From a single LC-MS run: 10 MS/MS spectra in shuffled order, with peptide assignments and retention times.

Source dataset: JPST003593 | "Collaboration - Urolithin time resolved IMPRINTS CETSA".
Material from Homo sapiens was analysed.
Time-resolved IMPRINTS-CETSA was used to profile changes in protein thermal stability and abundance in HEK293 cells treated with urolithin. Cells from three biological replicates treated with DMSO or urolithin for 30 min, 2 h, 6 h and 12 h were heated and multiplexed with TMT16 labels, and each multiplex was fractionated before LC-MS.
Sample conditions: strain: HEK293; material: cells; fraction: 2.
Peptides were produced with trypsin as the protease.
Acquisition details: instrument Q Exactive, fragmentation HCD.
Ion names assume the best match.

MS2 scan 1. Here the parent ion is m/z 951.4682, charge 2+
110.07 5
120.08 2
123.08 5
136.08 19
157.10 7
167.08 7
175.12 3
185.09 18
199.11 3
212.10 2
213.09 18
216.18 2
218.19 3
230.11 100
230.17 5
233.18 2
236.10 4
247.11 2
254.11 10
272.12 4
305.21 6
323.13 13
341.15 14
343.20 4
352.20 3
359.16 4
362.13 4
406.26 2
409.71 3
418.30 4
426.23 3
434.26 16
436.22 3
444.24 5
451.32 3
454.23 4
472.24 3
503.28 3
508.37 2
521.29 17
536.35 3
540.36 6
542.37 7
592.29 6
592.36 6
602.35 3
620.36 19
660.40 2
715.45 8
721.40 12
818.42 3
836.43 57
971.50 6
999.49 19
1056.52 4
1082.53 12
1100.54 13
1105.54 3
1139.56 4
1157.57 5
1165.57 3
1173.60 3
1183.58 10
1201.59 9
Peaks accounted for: {"y2 +PN": 230.11, "y3 +L": 343.20, "b1 +[TMTpro]-E": 434.26, "b2 +S": 521.29, "b3 +V": 620.36, "b4 +T": 721.40, "b5 +D": 836.43, "b6 +Y": 999.49, "b7 +T": 1100.54, "b8 +T": 1201.59, "y2-H2O": 212.10, "y2-NH3": 213.09, "b2-H2O": 503.28, "b3-H2O": 602.35, "b5-H2O": 818.42, "b7-H2O": 1082.53, "b8-H2O": 1183.58, "a1": 406.26, "a3": 592.36, "a6": 971.50, "a8": 1173.60, "internal-PS-CO": 157.10, "internal-PS-H2O": 167.08, "internal-PS": 185.09, "internal-TP": 199.11, "internal-PSS-H2O": 254.11, "internal-PSS": 272.12, "internal-PSSS": 359.16, "internal-PSSSL": 472.24, "Y immonium": 136.08, "cleaved tag": 305.21}
Top hit: [TMTpro]-ESVTDYTTPSSSLPN (0.99)
RT: 51.6 min

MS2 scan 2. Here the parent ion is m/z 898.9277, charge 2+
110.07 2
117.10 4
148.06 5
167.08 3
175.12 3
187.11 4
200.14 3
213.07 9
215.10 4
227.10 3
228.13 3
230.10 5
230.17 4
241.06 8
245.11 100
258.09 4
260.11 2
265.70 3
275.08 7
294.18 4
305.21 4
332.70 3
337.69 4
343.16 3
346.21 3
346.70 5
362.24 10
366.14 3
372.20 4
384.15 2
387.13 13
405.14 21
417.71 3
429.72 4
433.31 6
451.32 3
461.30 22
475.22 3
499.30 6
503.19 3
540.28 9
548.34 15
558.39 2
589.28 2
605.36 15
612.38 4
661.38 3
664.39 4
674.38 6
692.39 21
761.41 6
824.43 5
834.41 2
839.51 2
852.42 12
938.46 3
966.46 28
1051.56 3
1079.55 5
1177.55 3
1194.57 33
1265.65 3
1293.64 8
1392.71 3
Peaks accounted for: {"y1 +E": 148.06, "y2 +P": 245.11, "y3 +C[Carbamidomethyl]": 405.14, "b1 +[TMTpro]-G": 362.24, "b2 +V": 461.30, "b3 +S": 548.34, "b4 +G": 605.36, "b5 +S": 692.39, "b6 +C[Carbamidomethyl]": 852.42, "b7 +N": 966.46, "b8 +I": 1079.55, "b9 +D": 1194.57, "b10 +V": 1293.64, "b11 +V": 1392.71, "y2-H2O": 227.10, "y3-H2O": 387.13, "b5-H2O": 674.38, "b6-H2O": 834.41, "b9-NH3": 1177.55, "a2": 433.31, "a5": 664.39, "a6": 824.43, "a7": 938.46, "a8": 1051.56, "a10": 1265.65, "internal-VS": 187.11, "internal-NI-CO": 200.14, "internal-DV": 215.10, "internal-NI": 228.13, "internal-C[Carbamidomethyl]P-CO": 230.10, "internal-C[Carbamidomethyl]P": 258.09, "internal-VC[Carbamidomethyl]": 260.11, "internal-C[Carbamidomethyl]N": 275.08, "internal-NID": 343.16, "internal-C[Carbamidomethyl]NID": 503.19, "cleaved tag": 305.21}
Top hit: [TMTpro]-GVSGSC[Carbamidomethyl]NIDVVC[Carbamidomethyl]PE (0.99)
RT: 51.1 min

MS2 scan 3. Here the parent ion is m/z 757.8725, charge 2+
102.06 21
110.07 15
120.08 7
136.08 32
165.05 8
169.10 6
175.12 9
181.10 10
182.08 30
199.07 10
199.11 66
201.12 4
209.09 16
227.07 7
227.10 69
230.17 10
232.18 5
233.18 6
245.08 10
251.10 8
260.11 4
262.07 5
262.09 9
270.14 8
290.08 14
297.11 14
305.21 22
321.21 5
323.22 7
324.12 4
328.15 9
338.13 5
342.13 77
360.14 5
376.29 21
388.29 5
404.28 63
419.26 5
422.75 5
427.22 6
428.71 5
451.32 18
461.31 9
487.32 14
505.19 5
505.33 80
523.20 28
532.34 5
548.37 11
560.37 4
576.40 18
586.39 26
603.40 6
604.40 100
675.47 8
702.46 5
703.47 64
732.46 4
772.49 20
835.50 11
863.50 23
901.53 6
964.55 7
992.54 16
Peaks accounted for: {"y1 +Y": 182.08, "y2 +D": 297.11, "y4 +PE": 523.20, "b1 +[TMTpro]-V": 404.28, "b2 +T": 505.33, "b3 +V": 604.40, "b4 +V": 703.47, "b5 +C[Carbamidomethyl]": 863.50, "b6 +E": 992.54, "y4-H2O": 505.19, "b2-H2O": 487.32, "b3-H2O": 586.39, "a1": 376.29, "a3": 576.40, "a4": 675.47, "a5": 835.50, "a6": 964.55, "internal-EP-CO": 199.11, "internal-TV": 201.12, "internal-EP-H2O": 209.09, "internal-ED-H2O": 227.07, "internal-EP": 227.10, "internal-ED": 245.08, "internal-VC[Carbamidomethyl]": 260.11, "internal-C[Carbamidomethyl]E-CO": 262.09, "internal-C[Carbamidomethyl]E": 290.08, "internal-PED-H2O": 324.12, "internal-PED": 342.13, "E immonium": 102.06, "Y immonium": 136.08, "cleaved tag": 305.21}
Top hit: [TMTpro]-VTVVC[Carbamidomethyl]EPEDY (0.99)
RT: 54.2 min

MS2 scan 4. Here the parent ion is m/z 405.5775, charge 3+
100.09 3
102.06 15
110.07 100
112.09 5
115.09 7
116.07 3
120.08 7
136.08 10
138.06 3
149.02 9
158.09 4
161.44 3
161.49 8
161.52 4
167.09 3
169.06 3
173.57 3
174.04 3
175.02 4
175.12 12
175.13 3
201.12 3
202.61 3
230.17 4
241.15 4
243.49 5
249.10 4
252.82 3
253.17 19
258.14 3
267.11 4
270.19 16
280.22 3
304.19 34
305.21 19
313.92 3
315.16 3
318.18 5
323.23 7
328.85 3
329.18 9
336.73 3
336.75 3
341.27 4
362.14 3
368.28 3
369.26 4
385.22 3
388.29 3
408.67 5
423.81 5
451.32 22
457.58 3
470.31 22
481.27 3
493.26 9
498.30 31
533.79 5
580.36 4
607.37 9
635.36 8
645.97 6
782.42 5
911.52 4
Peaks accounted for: {"y1 +K[TMTpro]": 451.32, "y2 +E": 580.36, "b2 +LR": 270.19, "b3 +V": 369.26, "b4 +E": 498.30, "b5 +H": 635.36, "b5^2+": 318.18, "b2-NH3": 253.17, "b4-NH3": 481.27, "a3": 341.27, "a4": 470.31, "a5": 607.37, "internal-EH-H2O": 249.10, "internal-EH": 267.11, "internal-RVE": 385.22, "E immonium": 102.06, "H immonium": 110.07, "R-NH3 immonium": 112.09, "cleaved tag": 305.21}
Top hit: LRVEHEK[TMTpro] (0.95)
RT: 18.9 min

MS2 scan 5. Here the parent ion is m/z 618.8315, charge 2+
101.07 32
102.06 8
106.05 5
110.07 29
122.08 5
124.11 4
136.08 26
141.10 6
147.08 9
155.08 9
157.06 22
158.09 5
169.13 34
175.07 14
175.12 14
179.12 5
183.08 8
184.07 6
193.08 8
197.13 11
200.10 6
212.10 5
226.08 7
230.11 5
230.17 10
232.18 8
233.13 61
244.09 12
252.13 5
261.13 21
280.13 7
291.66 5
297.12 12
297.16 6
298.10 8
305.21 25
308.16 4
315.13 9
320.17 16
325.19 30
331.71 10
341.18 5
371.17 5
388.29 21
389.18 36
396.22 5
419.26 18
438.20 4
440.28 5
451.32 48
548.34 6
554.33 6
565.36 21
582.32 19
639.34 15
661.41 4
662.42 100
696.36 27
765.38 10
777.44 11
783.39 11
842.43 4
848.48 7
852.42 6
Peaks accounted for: {"y1 +K[TMTpro]": 451.32, "y2 +N": 565.36, "y3 +P": 662.42, "y4 +D": 777.44, "y5 +A": 848.48, "b2 +M[Oxidation]L": 261.13, "b3 +Q": 389.18, "y2-NH3": 548.34, "b2-CH4SO": 197.13, "b3-CH4SO": 325.19, "b3-H2O": 371.17, "b4-CH4SO": 396.22, "a2": 233.13, "internal-QAD": 315.13, "Q immonium": 101.07, "cleaved tag": 305.21}
Top hit: M[Oxidation]LQADPNK[TMTpro] (0.99)
RT: 27.2 min

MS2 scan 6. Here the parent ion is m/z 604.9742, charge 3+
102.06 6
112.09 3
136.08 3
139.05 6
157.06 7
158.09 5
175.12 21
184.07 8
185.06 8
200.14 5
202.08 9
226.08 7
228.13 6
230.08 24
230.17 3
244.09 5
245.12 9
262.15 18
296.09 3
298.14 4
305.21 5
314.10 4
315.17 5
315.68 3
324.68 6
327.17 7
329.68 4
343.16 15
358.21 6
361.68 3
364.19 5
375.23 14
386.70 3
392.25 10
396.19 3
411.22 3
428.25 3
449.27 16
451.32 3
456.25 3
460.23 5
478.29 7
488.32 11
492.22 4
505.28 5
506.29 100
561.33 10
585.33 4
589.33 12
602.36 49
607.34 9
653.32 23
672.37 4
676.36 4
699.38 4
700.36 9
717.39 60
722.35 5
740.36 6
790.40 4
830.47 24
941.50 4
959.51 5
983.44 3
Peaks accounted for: {"y1 +R": 175.12, "y2 +S": 262.15, "y3 +I": 375.23, "y4 +I": 488.32, "y5 +N": 602.36, "y6 +N[Deamidated]": 717.39, "y7 +L": 830.47, "y8 +E": 959.51, "b1 +[TMTpro]-S": 392.25, "b2 +G": 449.27, "b3 +G": 506.29, "b4 +M[Oxidation]": 653.32, "b5 +S": 740.36, "b7 +NE": 983.44, "y1-NH3": 158.09, "y2-NH3": 245.12, "y3-NH3": 358.21, "y5-NH3": 585.33, "y6-H2O": 699.38, "y6-NH3": 700.36, "y8-H2O": 941.50, "b4-CH4SO": 589.33, "b5-CH4SO": 676.36, "b5-H2O": 722.35, "b6-CH4SO": 790.40, "a3": 478.29, "internal-SN-H2O": 184.07, "internal-NI-CO": 200.14, "internal-SN": 202.08, "internal-NE-H2O": 226.08, "internal-NI": 228.13, "internal-N[Deamidated]N": 230.08, "internal-NE": 244.09, "internal-LN[Deamidated]N": 343.16, "internal-NIIS": 428.25, "internal-LN[Deamidated]NI": 456.25, "E immonium": 102.06, "R-NH3 immonium": 112.09, "cleaved tag": 305.21}
Top hit: [TMTpro]-SGGM[Oxidation]SNELN[Deamidated]NIISR (0.99)
RT: 40.6 min

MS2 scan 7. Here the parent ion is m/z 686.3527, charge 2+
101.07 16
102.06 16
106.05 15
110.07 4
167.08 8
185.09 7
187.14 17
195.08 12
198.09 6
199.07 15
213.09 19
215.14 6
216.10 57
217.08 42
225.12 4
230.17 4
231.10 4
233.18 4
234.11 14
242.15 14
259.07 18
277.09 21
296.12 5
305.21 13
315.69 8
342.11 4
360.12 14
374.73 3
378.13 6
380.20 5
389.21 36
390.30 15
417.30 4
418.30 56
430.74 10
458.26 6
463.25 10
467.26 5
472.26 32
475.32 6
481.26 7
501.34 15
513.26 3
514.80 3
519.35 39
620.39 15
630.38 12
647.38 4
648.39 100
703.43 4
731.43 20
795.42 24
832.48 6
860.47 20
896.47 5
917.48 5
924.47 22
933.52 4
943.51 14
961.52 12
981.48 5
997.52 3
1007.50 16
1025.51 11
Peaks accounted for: {"y1 +S": 106.05, "y2 +Q": 234.11, "b1 +[TMTpro]-L": 418.30, "b2 +T": 519.35, "b3 +E": 648.39, "b4 +M[Oxidation]": 795.42, "b5 +E": 924.47, "b6 +T": 1025.51, "y2-H2O": 216.10, "y2-NH3": 217.08, "b2-H2O": 501.34, "b3-H2O": 630.38, "b4-CH4SO": 731.43, "b5-CH4SO": 860.47, "b6-CH4SO": 961.52, "b6-H2O": 1007.50, "a1": 390.30, "a3": 620.39, "a5": 896.47, "a6": 997.52, "internal-TL-CO": 187.14, "internal-TE-H2O": 213.09, "internal-TL": 215.14, "internal-TE": 231.10, "internal-LQ": 242.15, "internal-EM[Oxidation]-H2O": 259.07, "internal-EM[Oxidation]": 277.09, "internal-TEM[Oxidation]-H2O": 360.12, "internal-TEM[Oxidation]": 378.13, "Q immonium": 101.07, "E immonium": 102.06, "cleaved tag": 305.21}
Top hit: [TMTpro]-LTEM[Oxidation]ETLQS (0.99)
RT: 46.4 min

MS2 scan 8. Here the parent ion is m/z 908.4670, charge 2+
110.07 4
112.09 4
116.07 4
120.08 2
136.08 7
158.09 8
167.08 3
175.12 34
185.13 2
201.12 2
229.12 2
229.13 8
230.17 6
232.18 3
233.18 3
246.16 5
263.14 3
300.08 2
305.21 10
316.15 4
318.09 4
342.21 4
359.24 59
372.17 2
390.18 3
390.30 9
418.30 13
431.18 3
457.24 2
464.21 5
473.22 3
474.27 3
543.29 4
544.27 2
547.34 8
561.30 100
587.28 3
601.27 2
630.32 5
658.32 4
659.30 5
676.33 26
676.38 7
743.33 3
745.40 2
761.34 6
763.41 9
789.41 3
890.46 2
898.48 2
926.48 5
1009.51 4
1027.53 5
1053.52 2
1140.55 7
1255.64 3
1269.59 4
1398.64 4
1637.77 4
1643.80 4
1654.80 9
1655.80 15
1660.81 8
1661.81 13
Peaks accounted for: {"y1 +R": 175.12, "y2 +A": 246.16, "y3 +L": 359.24, "y4 +D": 474.27, "y5 +S": 561.30, "y6 +N[Deamidated]": 676.33, "y7 +L": 789.41, "y8 +T": 890.46, "y9 +Y": 1053.52, "y10 +S": 1140.55, "y11 +E": 1269.59, "y12 +E": 1398.64, "b1 +[TMTpro]-L": 418.30, "b2 +E": 547.34, "b3 +E": 676.38, "b4 +S": 763.41, "b5 +Y": 926.48, "b6 +T": 1027.53, "b8 +LN[Deamidated]": 1255.64, "y1-NH3": 158.09, "y2-NH3": 229.13, "y3-NH3": 342.21, "y4-NH3": 457.24, "y5-H2O": 543.29, "y5-NH3": 544.27, "y6-H2O": 658.32, "y6-NH3": 659.30, "b4-H2O": 745.40, "b6-H2O": 1009.51, "a1": 390.30, "a5": 898.48, "internal-LA": 185.13, "internal-LN[Deamidated]-CO": 201.12, "internal-LN[Deamidated]": 229.12, "internal-N[Deamidated]SD-H2O": 300.08, "internal-LN[Deamidated]S": 316.15, "internal-N[Deamidated]SD": 318.09, "internal-LN[Deamidated]SD": 431.18, "R-NH3 immonium": 112.09, "Y immonium": 136.08, "cleaved tag": 305.21}
Top hit: [TMTpro]-LEESYTLN[Deamidated]SDLAR (0.99)
RT: 52.5 min

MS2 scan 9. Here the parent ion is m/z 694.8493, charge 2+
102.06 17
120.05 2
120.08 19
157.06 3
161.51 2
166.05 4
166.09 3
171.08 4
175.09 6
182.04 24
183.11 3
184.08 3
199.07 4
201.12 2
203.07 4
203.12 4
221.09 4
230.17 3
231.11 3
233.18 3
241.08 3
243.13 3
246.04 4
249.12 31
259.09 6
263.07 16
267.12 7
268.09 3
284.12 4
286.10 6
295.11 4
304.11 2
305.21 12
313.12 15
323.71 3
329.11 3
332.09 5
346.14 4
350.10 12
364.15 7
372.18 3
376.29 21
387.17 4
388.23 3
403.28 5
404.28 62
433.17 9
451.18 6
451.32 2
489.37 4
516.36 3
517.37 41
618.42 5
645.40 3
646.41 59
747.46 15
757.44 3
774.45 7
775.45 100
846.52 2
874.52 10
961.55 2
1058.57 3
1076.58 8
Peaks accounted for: {"y1 +F": 166.09, "y2 +M[Oxidation]": 313.12, "b1 +[TMTpro]-V": 404.28, "b2 +I": 517.37, "b3 +E": 646.41, "b4 +E": 775.45, "b5 +V": 874.52, "b6 +S": 961.55, "b7 +D": 1076.58, "y2-CH4SO": 249.12, "y2-H2O": 295.11, "y3-CH4SO": 364.15, "y4-CH4SO": 451.18, "b4-H2O": 757.44, "b7-H2O": 1058.57, "a1": 376.29, "a2": 489.37, "a3": 618.42, "a4": 747.46, "a5": 846.52, "internal-SD": 203.07, "internal-EE-H2O": 241.08, "internal-IE": 243.13, "internal-EE": 259.09, "internal-DM[Oxidation]": 263.07, "internal-SDM[Oxidation]-H2O": 332.09, "internal-SDM[Oxidation]": 350.10, "internal-IEE": 372.18, "E immonium": 102.06, "F immonium": 120.08, "cleaved tag": 305.21}
Top hit: [TMTpro]-VIEEVSDM[Oxidation]F (0.99)
RT: 64.8 min

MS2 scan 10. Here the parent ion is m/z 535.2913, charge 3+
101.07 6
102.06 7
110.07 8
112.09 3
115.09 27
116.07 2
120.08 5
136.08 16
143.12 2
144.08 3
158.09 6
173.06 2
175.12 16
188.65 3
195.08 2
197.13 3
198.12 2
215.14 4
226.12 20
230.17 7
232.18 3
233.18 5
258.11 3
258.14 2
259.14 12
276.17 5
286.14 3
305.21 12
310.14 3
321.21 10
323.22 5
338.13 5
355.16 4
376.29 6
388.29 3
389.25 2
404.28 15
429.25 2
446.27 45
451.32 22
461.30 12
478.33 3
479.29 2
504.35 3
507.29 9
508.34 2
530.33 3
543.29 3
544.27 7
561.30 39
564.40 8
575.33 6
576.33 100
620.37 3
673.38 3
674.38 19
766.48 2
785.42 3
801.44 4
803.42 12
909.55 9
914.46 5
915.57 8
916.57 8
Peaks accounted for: {"y1 +R": 175.12, "y2 +T": 276.17, "y3 +I": 389.25, "y4 +G": 446.27, "y5 +N[Deamidated]": 561.30, "y6 +L": 674.38, "y7 +E": 803.42, "b1 +[TMTpro]-V": 404.28, "b2 +G": 461.30, "b3 +D": 576.33, "b4 +P": 673.38, "b5 +Q": 801.44, "y1-NH3": 158.09, "y2-NH3": 259.14, "y4-NH3": 429.25, "y5-H2O": 543.29, "y5-NH3": 544.27, "y7-H2O": 785.42, "y8-NH3": 914.46, "a1": 376.29, "internal-GD": 173.06, "internal-IT-H2O": 197.13, "internal-PQ-CO": 198.12, "internal-IT": 215.14, "internal-PQ": 226.12, "internal-QE": 258.11, "internal-LN[Deamidated]G": 286.14, "internal-PQE": 355.16, "Q immonium": 101.07, "E immonium": 102.06, "R-NH3 immonium": 112.09, "cleaved tag": 305.21}
Top hit: [TMTpro]-VGDPQELN[Deamidated]GITR (0.99)
RT: 43.7 min